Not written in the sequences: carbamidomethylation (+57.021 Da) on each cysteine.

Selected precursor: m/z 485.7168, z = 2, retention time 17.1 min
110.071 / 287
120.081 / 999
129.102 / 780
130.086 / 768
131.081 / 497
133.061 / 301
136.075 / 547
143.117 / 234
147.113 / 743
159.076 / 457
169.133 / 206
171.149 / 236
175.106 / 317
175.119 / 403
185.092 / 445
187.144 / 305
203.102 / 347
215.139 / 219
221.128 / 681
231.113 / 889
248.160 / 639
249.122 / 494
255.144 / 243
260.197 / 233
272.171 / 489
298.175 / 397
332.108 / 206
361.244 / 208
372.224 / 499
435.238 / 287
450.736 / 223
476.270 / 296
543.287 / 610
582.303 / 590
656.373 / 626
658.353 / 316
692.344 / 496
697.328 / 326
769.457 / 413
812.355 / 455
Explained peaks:
ion	m/z
y1+ +R	175.119
y2+ +P	272.171
y3+ +Y	435.238
y4+ +F	582.303
y5+ +D	697.328
y6+ +D	812.355
b2+ +AS	159.076
y2-NH3+	255.144
a2+	131.081
Imm-F	120.081
Imm-Y	136.075
Top candidate: ASDDFYPR (confidence 0.99)
Formula: C43H59N11O15
Calculated mass: 969.4192 Da
Precursor mass error: -0.2 ppm
Bond coverage: 6 of 7
Measured neutral mass: 969.419 Da
Order not fixed by the main ion series: A1-S2

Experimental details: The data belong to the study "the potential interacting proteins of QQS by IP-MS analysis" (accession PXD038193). Sample source (organism): Arabidopsis thaliana. Sample conditions: material: anthers; time: flower stage 12-15; genotype: wild type; extract: anti-FLAG immunoprecipitation. Peptides were produced with trypsin as the protease. Data were collected with HCD fragmentation on LTQ.